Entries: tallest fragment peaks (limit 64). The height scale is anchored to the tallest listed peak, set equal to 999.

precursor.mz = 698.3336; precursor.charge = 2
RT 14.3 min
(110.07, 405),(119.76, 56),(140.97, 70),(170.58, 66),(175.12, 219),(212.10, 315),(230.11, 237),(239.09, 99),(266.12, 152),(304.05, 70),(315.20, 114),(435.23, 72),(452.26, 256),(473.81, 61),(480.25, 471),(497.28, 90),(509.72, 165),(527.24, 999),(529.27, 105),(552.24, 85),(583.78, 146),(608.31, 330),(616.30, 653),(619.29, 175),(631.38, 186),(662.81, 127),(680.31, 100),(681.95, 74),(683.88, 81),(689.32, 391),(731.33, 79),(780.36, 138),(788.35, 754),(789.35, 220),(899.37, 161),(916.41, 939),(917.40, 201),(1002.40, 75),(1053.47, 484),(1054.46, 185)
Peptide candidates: {"ASALHQGDSPQER": "99%"}
Error: -0.9 ppm | Explained intensity: 78% | Bond coverage: 10 of 12 | Measured neutral mass: 1394.653 Da | Order taken from the database: P10-E12
Labelled peaks:
mz,ion
527.24,y(9)++
916.41,y(8)
788.35,y(7)
616.30,y(5)
1053.47,y(9)
480.25,b(5)
110.07,imm(H)
689.32,precursor-H2O++
608.31,b(6)
212.10,b(3)-H2O
452.26,a(5)
230.11,b(3)
175.12,y(1)
619.29,y(11)++
899.37,y(8)-NH3
266.12,int HQ
583.78,y(10)++
780.36,b(8)
662.81,y(12)++
529.27,y(4)
731.33,y(6)

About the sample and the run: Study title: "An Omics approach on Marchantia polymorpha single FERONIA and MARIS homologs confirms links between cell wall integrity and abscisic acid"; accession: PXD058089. This one is from Marchantia polymorpha. Experimental condition: run type: fraction series; material: thallus with rhizoids; pooled conditions: Tak-1, Tak-2, Mpfer-1, Mpmri-1; extract: strong cation exchange fractionation; fraction: SCX fraction 7. The sample was digested using trypsin. Mass spectrometer: Q Exactive Plus. Fragmentation method: HCD.